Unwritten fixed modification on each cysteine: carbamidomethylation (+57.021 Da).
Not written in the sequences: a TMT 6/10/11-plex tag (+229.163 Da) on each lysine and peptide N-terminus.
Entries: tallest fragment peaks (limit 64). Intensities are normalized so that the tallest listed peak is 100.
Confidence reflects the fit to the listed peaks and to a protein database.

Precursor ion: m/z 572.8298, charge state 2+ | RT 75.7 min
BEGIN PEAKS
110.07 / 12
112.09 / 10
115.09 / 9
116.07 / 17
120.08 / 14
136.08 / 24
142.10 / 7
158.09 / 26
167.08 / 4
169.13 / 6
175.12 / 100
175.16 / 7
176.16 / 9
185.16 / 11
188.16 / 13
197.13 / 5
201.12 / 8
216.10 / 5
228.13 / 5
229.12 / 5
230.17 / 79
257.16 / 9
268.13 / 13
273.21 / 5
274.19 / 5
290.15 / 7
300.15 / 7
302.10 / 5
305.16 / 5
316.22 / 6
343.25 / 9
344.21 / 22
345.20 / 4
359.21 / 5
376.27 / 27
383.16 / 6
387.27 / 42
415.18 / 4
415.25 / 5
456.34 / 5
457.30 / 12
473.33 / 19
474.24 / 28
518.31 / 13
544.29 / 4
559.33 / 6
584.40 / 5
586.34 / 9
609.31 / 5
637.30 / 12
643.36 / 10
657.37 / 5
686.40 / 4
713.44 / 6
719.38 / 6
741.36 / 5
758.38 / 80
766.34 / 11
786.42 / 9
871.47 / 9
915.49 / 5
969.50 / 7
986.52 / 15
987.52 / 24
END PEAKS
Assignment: NLDADLVR
Est. probability: 99%
Alternatives: n/a
Backbone bonds with an ion: 6 of 7
Assigned peaks:
112.09: R-NH3 immonium
158.09: y1-NH3
175.12: y1
230.17: intact tag
257.16: y2-NH3
274.19: y2
300.15: internal-LDA
302.10: internal-DAD
316.22: a1
344.21: b1
387.27: y3
415.18: internal-LDAD
457.30: b2
643.36: b4
741.36: b5-NH3
758.38: b5
871.47: b6

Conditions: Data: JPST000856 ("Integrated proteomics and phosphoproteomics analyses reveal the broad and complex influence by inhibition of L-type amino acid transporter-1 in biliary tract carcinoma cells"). The biological material was derived from Homo sapiens. Recorded for this sample: strain: KKU-213; material: biliary tract cancer cells; extract: whole proteome. The protease used was trypsin. Measurements were performed with Q Exactive as the instrument.